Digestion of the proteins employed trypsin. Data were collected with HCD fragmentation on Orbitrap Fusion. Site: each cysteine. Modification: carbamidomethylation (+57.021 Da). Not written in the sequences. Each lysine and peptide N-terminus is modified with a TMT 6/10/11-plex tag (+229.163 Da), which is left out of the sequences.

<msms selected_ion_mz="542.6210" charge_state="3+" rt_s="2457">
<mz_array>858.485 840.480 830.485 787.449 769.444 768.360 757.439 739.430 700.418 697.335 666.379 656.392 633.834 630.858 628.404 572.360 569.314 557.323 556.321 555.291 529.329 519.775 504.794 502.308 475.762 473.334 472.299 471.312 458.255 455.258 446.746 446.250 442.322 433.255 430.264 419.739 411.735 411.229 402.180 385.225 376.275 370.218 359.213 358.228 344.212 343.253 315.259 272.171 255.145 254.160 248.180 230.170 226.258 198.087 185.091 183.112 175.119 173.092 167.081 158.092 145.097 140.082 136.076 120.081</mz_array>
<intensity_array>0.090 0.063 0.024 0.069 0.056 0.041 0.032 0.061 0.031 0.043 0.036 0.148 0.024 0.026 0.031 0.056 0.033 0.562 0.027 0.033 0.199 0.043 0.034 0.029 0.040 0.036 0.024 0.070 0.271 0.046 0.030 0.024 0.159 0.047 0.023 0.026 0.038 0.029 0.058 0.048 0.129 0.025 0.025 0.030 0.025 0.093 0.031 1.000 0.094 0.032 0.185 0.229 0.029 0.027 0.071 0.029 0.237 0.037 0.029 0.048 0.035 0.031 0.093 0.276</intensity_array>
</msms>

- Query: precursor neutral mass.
  In daltons, 1624.841, from (m/z − 1.00728) × 3.

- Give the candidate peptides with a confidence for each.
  {"NGGVVTTAFYDPR": "99%"}

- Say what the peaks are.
  120.081 is Imm-F; 136.076 is Imm-Y; 145.097 is TA-CO internal; 158.092 is y1-NH3; 173.092 is TA internal; 175.119 is y1; 230.170 is cleaved tag; 254.160 is y2-H2O; 255.145 is y2-NH3; 272.171 is y2; 344.212 is b1; 430.264 is a3; 458.255 is b3; 529.329 is a4; 557.323 is b4; 656.392 is b5; 697.335 is y5; 739.430 is b6-H2O; 757.439 is b6; 768.360 is y6; 840.480 is b7-H2O; 858.485 is b7

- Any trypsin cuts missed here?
  It has none.

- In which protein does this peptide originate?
  Large ribosomal subunit protein uL15m (MRPL15, Q9P015), residues 170 to 182.

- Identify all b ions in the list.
  b1, b3, b4, b5, b6 and b7.